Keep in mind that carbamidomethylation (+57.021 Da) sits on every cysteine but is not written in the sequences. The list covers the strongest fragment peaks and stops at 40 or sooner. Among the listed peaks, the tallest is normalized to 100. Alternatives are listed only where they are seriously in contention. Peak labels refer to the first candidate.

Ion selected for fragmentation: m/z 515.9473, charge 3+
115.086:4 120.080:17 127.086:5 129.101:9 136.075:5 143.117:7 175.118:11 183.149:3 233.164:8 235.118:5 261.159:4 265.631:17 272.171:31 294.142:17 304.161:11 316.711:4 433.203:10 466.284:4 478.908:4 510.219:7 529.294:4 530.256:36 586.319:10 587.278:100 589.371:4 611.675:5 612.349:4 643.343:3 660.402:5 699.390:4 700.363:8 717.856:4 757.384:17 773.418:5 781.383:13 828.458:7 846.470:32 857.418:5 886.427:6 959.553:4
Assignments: 175.118 [y_1]; 304.161 [y_2]; 433.203 [y_3]; 530.256 [y_4]; 265.631 [y_4++]; 587.278 [y_5]; 294.142 [y_5++]; 700.363 [y_6]; 757.384 [y_7]; 886.427 [y_8]; 643.343 [y_12++]; 261.159 [b_2]; 589.371 [b_5]; 660.402 [b_6]; 846.470 [b_8]; 959.553 [b_9]; 828.458 [b_8-H2O]; 233.164 [a_2]; 773.418 [prec++]; 120.080 [F immonium]
First choice: FLKSIAEGIGPEER, probability 99%
PTMs: none; Elemental formula: C69H112N18O22; Monoisotopic mass: 1544.8199 Da; Precursor error: +0.1 ppm; Protein: Gem-associated protein 4 (GEMIN4, P57678); Protein positions: 1034-1047; Taxon: Homo sapiens; Precursor neutral mass: 1544.820 Da; Order taken from the database: F1-L2, K3-I5

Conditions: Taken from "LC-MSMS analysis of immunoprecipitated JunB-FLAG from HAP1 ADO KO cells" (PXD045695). Species: Homo sapiens. The sample: strain: HAP1; material: cells; genotype: ADO knockout, transfected with JUNB-FLAG plasmid; health: chronic myelogenous leukemia derived cell line; treatment: non-targeting control siRNA; dose: 25 nM siRNA; medium: IMDM; extract: JUNB-FLAG immunoprecipitation (Flag-Trap), Arg-C digest. The instrument was Orbitrap Eclipse, and the fragmentation method was HCD.